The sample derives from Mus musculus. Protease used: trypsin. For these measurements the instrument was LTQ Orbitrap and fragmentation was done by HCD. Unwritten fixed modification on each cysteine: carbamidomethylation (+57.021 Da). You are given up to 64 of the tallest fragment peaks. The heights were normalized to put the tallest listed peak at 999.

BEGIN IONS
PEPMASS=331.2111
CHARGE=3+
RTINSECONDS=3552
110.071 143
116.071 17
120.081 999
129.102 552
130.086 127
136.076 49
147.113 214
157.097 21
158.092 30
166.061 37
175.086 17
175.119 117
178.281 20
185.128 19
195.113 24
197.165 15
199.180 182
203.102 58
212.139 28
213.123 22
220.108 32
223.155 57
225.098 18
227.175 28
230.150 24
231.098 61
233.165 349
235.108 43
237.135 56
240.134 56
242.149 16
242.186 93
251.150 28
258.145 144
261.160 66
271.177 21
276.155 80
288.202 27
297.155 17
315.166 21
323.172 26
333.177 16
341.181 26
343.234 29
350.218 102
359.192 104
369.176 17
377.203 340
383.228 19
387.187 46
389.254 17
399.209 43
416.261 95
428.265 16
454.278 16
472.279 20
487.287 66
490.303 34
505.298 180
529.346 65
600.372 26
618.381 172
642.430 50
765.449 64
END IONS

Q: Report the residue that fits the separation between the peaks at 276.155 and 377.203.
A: gap=101.048; residue=threonine (T); residue mass=101.048

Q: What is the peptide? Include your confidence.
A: LLFLKTEK (prob. 99%)

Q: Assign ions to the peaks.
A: imm. F = 120.081; y1-H2O = 129.102; y1-NH3 = 130.086; y1 = 147.113; a2 = 199.180; TE-CO internal = 203.102; KT-H2O internal = 212.139; b2 = 227.175; KT internal = 230.150; TE internal = 231.098; LF-CO internal = 233.165; LK internal = 242.186; y2-H2O = 258.145; LF internal = 261.160; y2 = 276.155; LKT internal = 343.234; y3-H2O = 359.192; y3 = 377.203; y6++ = 383.228; FLK internal = 389.254; LKTE internal = 472.279; y4-H2O = 487.287; FLKT internal = 490.303; y4 = 505.298; y5-H2O = 600.372; y5 = 618.381; y6 = 765.449
Probable co-eluting peptide: LVHIIGALR, charge 3, m/z 331.22; its peaks: y1 = 175.119; y2 = 288.202; b3 = 350.218; y4 = 416.261; y5 = 529.346; y6 = 642.430